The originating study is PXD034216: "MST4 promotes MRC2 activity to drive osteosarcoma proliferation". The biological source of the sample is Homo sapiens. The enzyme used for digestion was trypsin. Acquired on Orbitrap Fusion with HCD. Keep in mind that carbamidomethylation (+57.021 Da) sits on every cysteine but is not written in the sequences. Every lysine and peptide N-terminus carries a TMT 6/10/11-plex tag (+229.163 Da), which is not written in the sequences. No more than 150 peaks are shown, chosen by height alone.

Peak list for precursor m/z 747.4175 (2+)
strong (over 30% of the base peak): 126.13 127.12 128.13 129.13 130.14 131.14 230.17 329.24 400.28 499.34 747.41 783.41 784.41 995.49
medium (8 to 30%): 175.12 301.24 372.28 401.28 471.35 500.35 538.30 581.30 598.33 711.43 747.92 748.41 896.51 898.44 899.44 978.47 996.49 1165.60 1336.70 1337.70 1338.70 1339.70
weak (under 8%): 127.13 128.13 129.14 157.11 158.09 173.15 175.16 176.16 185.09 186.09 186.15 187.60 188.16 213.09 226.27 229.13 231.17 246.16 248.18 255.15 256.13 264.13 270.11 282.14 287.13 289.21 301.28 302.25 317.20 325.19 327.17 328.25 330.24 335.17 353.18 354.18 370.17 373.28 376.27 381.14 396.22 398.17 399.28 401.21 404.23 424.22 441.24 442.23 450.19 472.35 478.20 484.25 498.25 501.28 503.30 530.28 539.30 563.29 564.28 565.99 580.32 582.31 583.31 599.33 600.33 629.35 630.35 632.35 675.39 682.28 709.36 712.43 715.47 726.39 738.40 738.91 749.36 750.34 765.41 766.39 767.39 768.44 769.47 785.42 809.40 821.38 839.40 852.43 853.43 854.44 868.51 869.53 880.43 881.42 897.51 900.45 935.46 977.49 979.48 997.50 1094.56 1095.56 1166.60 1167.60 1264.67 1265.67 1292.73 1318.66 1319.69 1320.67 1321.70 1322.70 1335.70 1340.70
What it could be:
1. VAVPN[+0.9840]GQPPSAAR (almost certain, 99%)
Molecular formula: C62[13C]4H109N18[15N]O20; Theoretical neutral mass: 1492.8201 Da; Precursor mass error: +0.2 ppm; Explained intensity: 80%; Bonds covered: 10 of 12; Neutral mass: 1492.820 Da; Order not fixed by the main ion series: P9-A11
Fragment annotation: reporter = 126.13, reporter = 127.12, reporter = 127.13, reporter = 128.13, reporter = 128.13, reporter = 129.13, reporter = 129.14, reporter = 130.14, reporter = 131.14, y1-H2O = 157.11, y1-NH3 = 158.09, y1 = 175.12, internal PS = 185.09, internal GQ = 186.09, internal PN[+0.9840] = 213.09, y2-NH3 = 229.13, intact tag = 230.17, intact tag isotope = 231.17, y2 = 246.16, internal PSA = 256.13, internal PPS-H2O = 264.13, internal PN[+0.9840]G = 270.11, internal PPS = 282.14, a1 = 301.24, a1 isotope = 302.25, internal PSAA = 327.17, b1 = 329.24, b1 isotope = 330.24, internal PPSA = 353.18, internal PPSA isotope = 354.18, a2 = 372.28, a2 isotope = 373.28, internal PN[+0.9840]GQ = 398.17, b2 = 400.28, b2 isotope = 401.28, internal PPSAA = 424.22, a3 = 471.35, a3 isotope = 472.35, y5-NH3 = 484.25, y10(2+) = 498.25, b3 = 499.34, b3 isotope = 500.35, y5 = 501.28, y6-H2O = 580.32, y6-NH3 = 581.30, y6-NH3 isotope = 582.31, y6-NH3 2nd isotope = 583.31, y6 = 598.33, y6 isotope = 599.33, y6 2nd isotope = 600.33, y7-NH3 = 709.36, b5 = 711.43, b5 isotope = 712.43, y7 = 726.39, precursor-H2O(2+) = 738.40, precursor-NH3(2+) = 738.91, y8-NH3 = 766.39, b6 = 768.44, y8 = 783.41, y8 isotope = 784.41, y8 2nd isotope = 785.42, a7 = 868.51, y9-H2O = 880.43, y9-NH3 = 881.42, b7 = 896.51, b7 isotope = 897.51, y9 = 898.44, y9 isotope = 899.44, y9 2nd isotope = 900.45, y10-H2O = 977.49, y10-NH3 = 978.47, y10-NH3 isotope = 979.48, y10 = 995.49, y10 isotope = 996.49, y10 2nd isotope = 997.50, y11 = 1094.56, y11 isotope = 1095.56, y12 = 1165.60, y12 isotope = 1166.60, y12 2nd isotope = 1167.60